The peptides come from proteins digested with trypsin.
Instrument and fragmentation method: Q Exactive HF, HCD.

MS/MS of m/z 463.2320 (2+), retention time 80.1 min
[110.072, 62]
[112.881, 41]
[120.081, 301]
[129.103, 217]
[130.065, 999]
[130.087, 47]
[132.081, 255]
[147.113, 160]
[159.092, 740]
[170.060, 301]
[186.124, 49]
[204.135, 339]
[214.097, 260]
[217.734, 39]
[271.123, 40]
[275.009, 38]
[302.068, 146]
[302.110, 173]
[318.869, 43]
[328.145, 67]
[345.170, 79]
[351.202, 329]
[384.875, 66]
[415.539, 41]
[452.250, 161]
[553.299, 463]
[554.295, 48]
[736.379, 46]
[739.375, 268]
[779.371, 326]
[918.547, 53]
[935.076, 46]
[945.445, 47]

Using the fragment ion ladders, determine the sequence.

Precursor: m/z 463.2320; charge: 2+; neutral mass: 924.449 Da.

y-ion series, C-terminus onward, starting at 19.018 (water plus a proton):
y1 147.113: +128.095 = K
y2 204.135: +57.022 = G
y3 351.202: +147.067 = F
y4 452.250: +101.048 = T
y5 553.299: +101.049 = T
y6 739.375: +186.076 = W
Intact peptide (MH+) less the final y ion: 186.08 = W

Peptide match WWTTFGK; calc. mass 924.449 Da.

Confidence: firm
Fragment assignments: 159.09 (imm. W), 553.30 (y5), 204.14 (y2), 351.20 (y3), 120.08 (imm. F), 739.38 (y6), 129.10 (y1-H2O), 452.25 (y4), 147.11 (y1), 345.17 (a2), 186.12 (y2-H2O), 130.09 (y1-NH3)